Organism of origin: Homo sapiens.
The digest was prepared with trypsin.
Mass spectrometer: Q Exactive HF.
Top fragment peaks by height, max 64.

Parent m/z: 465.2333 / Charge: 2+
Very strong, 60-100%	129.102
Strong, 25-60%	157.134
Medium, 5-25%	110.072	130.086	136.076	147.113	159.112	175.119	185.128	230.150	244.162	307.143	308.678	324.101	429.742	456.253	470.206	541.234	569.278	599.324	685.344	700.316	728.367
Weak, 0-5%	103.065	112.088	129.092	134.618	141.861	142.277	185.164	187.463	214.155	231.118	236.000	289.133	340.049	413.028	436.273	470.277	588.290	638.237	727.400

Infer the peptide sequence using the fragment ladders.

Precursor neutral mass is 928.452 Da (m/z 465.2333, charge state 2+).

y ions: C-terminus first, starting mass water plus a proton (19.018):
y1 147.113: +128.095 = K
y2 307.143: +160.030 = C(+57.02)
y3 470.206: +163.063 = Y
y4 569.278: +99.072 = V
y5 700.316: +131.038 = M
From the last y ion up to MH+: 229.14 = a gap that may be K + T (this step gives no order)

From these steps alone: (229.14 Da)MVYC[+57.0215]K.

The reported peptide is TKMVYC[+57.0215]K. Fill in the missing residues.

The gap of 229.14 is TK, calculated 229.143.
The peptide's calculated mass is 928.451 Da.

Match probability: 0.99
Ions assigned:
ion	m/z
y1-H2O	129.10
y5	700.32
y2	307.14
y3	470.21
y1	147.11
y1-NH3	130.09
b2	230.15
y4	569.28
Y immonium	136.08
y2-H2O	289.13